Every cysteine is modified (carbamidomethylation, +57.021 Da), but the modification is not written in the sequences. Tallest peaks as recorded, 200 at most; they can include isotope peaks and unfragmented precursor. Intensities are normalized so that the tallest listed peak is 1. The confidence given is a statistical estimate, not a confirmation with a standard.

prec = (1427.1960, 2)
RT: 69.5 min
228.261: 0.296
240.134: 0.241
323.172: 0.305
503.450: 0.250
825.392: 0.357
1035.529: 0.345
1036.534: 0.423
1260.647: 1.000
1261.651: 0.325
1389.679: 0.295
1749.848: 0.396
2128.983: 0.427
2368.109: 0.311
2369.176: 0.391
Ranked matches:
- VGDTLPAATFMTSTAEGPAPISTDDIFK | probable, 90%
Modifications: none
Molecular formula: C126H197N29O44S
Theoretical neutral mass: 2852.3790 Da
Explained intensity: 83%
Organism: Caulobacter vibrioides
Neutral mass: 2852.377 Da
Order not fixed by the main ion series: V1-L5, P6-A8, T9-M11, T12-A15, G17-A19, P20-I21, S22-K28
Fragment assignments:
240.134 → internal PAA
323.172 → internal GPAP
825.392 → y(7)
1035.529 → y(9)
1036.534 → y(9) iso1
1260.647 → y(12)
1261.651 → y(12) iso1
1389.679 → y(13)
1749.848 → y(17)
2128.983 → y(20)
2368.109 → y(23)

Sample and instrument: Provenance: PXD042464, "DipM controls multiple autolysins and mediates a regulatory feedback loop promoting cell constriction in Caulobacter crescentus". The biological material was derived from Caulobacter vibrioides. Sample details: strain: NA1000 derivative; material: cells; extract: anti-FLAG co-immunoprecipitation after formaldehyde crosslinking. The digesting enzyme was trypsin. MS/MS on Q Exactive Plus, fragmentation by HCD.